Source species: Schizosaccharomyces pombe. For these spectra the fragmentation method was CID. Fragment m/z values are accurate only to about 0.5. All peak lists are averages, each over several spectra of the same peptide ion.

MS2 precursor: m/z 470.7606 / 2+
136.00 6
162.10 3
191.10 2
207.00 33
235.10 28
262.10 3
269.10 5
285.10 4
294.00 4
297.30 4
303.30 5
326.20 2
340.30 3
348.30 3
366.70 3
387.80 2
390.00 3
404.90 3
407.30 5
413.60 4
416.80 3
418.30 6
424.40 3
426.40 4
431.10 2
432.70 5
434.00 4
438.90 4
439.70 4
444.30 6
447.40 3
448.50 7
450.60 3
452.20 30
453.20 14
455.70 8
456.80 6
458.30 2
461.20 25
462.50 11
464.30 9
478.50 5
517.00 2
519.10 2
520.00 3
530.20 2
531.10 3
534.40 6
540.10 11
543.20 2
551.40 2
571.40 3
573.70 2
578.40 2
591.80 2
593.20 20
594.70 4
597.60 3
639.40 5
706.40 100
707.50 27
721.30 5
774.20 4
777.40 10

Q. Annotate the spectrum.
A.
mz,ion
407.30,y3+ +LFK
593.20,y5+ +DA
706.40,y6+ +L
777.40,y7+ +A
235.10,b2+ +YA
348.30,b3+ +L
207.00,a2+
462.50,prec-NH3++
707.50,y6+ isotope

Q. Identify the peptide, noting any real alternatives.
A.
1. YALDALFK (99%)

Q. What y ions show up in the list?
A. y3, y5, y6 and y7.